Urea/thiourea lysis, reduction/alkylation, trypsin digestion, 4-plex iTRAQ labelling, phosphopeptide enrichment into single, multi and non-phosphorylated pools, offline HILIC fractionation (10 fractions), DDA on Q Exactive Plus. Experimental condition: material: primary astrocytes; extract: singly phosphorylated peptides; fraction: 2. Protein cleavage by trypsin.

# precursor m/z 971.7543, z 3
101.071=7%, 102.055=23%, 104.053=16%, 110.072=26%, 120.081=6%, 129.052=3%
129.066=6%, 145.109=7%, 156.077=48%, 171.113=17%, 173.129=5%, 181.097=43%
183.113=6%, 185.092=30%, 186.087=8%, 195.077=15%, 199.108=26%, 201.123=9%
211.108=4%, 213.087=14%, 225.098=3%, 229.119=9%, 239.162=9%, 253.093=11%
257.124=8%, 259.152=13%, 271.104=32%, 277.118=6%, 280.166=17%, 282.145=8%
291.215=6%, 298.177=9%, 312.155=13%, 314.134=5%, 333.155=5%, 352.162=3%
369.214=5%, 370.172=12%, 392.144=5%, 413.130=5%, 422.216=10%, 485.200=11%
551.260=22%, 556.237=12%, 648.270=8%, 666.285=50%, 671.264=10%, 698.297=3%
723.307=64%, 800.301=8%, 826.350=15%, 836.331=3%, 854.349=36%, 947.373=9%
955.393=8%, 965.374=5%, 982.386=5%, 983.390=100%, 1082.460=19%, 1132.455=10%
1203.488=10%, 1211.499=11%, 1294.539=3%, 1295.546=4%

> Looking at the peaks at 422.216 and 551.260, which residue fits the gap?
The two peaks differ by 129.044; this matches glutamate (E), residue mass 129.043.

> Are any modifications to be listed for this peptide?
Yes, the peptide carries an iTRAQ 4-plex tag on the N-terminus.

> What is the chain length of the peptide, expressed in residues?
Peptide length = 25 residues.

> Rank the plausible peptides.
(+144.10)-NYEDGMEVETTPTVAGQFEDADVDH
P(correct): 0.99

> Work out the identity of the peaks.
156.077 y1 +H; 271.104 y2 +D; 370.172 y3 +V; 485.200 y4 +D; 556.237 y5 +A; 671.264 y6 +D; 800.301 y7 +E; 947.373 y8 +F; 1132.455 y10 +GQ; 1203.488 y11 +A; 259.152 b1 +(+144.10)-N; 422.216 b2 +Y; 551.260 b3 +E; 666.285 b4 +D; 723.307 b5 +G; 854.349 b6 +M; 983.390 b7 +E; 1082.460 b8 +V; 1211.499 b9 +E; 253.093 y2-H2O; 352.162 y3-H2O; 648.270 b4-H2O; 836.331 b6-H2O; 965.374 b7-H2O; 1294.539 b10-H2O; 826.350 a6; 955.393 a7; 129.066 int(AG); 171.113 int(VA); 173.129 int(TV-CO); 181.097 int(TP-H2O); 183.113 int(TV-H2O); 186.087 int(GQ); 199.108 int(TP); 201.123 int(TV); 211.108 int(EV-H2O); 229.119 int(EV); 257.124 int(AGQ); 277.118 int(FE); 280.166 int(PTV-H2O); 298.177 int(PTV); 333.155 int(GQF); 369.214 int(PTVA); 392.144 int(FED); 101.071 Imm-Q; 102.055 Imm-E; 104.053 Imm-M; 110.072 Imm-H; 120.081 Imm-F; 145.109 whole tag; 1295.546 b10-H2O isotope

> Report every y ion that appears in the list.
y1, y2, y3, y4, y5, y6, y7, y8, y10 and y11.

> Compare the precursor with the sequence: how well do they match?
Compared with the calculated m/z (971.7545), the error amounts to -0.2 ppm.

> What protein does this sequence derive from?
Methylosome subunit pICln (Clns1a, Q61189), residues 212 to 236.